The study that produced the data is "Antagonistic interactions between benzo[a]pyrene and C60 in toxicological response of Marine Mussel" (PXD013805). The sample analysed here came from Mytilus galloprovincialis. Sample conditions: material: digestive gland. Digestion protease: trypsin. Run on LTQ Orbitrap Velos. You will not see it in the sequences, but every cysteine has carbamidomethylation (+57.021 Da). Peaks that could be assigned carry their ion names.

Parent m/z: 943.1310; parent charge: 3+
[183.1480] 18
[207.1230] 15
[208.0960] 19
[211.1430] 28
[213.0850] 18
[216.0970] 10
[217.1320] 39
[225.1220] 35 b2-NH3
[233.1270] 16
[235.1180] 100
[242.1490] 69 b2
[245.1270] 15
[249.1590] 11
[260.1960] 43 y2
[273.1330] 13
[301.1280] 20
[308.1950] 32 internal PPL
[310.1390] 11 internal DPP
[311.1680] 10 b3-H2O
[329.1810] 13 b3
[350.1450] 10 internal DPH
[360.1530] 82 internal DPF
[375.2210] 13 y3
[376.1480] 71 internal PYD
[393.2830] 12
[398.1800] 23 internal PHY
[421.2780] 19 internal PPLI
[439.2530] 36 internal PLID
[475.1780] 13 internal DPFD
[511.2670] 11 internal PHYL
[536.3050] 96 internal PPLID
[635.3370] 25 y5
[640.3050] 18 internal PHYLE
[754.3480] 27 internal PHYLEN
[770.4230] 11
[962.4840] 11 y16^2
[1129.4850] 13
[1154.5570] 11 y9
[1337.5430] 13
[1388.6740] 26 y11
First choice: LQSTDPFDPPLIDPHYLENPYDIK
Confidence in the match: 90%
Modifications: none; Elemental formula: C131H191N29O41; Calculated mass: 2826.3752 Da; Error: -1.4 ppm; Share of listed intensity explained: 66%; Bonds covered: 8 of 23; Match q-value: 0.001